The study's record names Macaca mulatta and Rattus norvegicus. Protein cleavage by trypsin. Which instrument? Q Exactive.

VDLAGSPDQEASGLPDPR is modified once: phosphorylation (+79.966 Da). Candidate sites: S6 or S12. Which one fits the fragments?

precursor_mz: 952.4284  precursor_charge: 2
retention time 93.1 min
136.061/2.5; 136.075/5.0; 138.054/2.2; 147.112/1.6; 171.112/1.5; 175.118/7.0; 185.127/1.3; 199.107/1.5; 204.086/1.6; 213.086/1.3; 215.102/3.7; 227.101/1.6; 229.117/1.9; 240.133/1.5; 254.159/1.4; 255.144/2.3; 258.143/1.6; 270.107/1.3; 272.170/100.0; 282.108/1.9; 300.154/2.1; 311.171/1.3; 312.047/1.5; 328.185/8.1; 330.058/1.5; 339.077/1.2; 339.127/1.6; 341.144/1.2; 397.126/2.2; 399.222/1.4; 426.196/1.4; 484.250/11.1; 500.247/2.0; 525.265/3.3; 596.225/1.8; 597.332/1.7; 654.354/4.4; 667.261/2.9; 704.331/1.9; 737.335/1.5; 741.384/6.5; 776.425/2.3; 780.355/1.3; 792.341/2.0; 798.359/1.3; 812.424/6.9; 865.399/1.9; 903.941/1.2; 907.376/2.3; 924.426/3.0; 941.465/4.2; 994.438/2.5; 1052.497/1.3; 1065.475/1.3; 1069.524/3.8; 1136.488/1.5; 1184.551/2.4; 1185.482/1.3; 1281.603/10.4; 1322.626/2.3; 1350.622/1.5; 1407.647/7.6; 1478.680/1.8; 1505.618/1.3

The modified residue is S6: VDLAGS(+79.97)PDQEASGLPDPR. y7 at 741.384, y8 at 812.424 and y12 at 1281.603 will fit S6 but will not fit S12.

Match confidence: near certain
Interpreted peaks: [(171.112, "internal GL"), (175.118, "y1"), (185.127, "internal LA"), (213.086, "internal PD"), (215.102, "b2"), (229.117, "internal DL"), (240.133, "internal SGL-H2O"), (254.159, "y2-H2O"), (255.144, "y2-NH3"), (258.143, "internal SGL"), (272.170, "y2"), (300.154, "internal DLA"), (328.185, "b3"), (341.144, "internal PDQ"), (399.222, "b4"), (484.250, "y4"), (525.265, "b6-H3PO4"), (597.332, "y5"), (654.354, "y6"), (704.331, "y14-H3PO4++"), (741.384, "y7"), (812.424, "y8"), (865.399, "b9-H3PO4"), (941.465, "y9"), (994.438, "b10-H3PO4"), (1052.497, "y10-NH3"), (1065.475, "b11-H3PO4"), (1069.524, "y10"), (1184.551, "y11"), (1281.603, "y12"), (1322.626, "b14-H3PO4"), (1350.622, "y13-H3PO4"), (1407.647, "y14-H3PO4"), (1478.680, "y15-H3PO4"), (1505.618, "y14")]